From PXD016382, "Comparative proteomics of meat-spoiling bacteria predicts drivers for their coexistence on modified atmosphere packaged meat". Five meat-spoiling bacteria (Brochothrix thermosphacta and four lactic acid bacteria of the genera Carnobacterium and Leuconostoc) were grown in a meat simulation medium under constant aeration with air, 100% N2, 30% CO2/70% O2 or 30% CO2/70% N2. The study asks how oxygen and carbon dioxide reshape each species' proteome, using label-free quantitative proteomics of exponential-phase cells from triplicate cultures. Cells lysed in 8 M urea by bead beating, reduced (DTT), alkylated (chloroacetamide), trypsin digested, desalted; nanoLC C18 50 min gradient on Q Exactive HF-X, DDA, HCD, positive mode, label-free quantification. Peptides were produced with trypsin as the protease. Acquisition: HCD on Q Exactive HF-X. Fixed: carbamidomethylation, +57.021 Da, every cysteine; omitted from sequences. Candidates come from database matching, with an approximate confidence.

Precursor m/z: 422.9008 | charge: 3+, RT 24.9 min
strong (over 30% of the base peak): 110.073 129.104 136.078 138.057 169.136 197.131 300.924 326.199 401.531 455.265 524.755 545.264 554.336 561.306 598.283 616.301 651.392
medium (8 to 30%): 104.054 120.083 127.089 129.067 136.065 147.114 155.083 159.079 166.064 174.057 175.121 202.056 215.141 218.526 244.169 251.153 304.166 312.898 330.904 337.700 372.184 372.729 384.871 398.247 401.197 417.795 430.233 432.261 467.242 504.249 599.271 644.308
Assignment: KATEDAPVGPGPK
Assignment confidence: 0.99
Modifications: none
Calculated monoisotopic mass: 1265.6616 Da
Precursor error: +15.0 ppm
Matched intensity: 46%
From protein: Dipeptidase PepV (pepV, A0AAW9K5N3)
Measured neutral mass: 1265.681 Da
Termini: one end was not made by the enzyme
Peak labels: {"y1": 147.11, "y2": 244.17, "y4": 398.25, "y5": 455.27, "y6": 554.34, "y7": 651.39, "y7 2+": 326.20, "b4": 430.23, "b5": 545.26, "b6": 616.30, "y1-H2O": 129.10, "b6-H2O": 598.28, "b6-NH3": 599.27}